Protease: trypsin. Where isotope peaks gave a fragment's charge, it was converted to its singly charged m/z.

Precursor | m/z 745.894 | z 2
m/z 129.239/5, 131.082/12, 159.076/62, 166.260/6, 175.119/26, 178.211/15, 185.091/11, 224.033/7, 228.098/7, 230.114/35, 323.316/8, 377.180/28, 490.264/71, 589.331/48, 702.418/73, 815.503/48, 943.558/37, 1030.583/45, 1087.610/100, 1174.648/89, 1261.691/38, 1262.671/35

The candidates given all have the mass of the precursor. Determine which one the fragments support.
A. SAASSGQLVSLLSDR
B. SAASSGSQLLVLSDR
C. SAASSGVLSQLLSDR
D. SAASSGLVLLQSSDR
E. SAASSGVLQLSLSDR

Answer: B
Matched b and y ions stand at 9 for A, 13 for B, 9 for C, 8 for D and 9 for E.

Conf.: 0.99
Interpreted peaks: a2 = 131.082; b2 = 159.076; y1 = 175.119; b3 = 230.114; y3 = 377.180; y4 = 490.264; y5 = 589.331; y6 = 702.418; y7 = 815.503; y8 = 943.558; y9 = 1030.583; y10 = 1087.610; y11 = 1174.648; y12 = 1261.691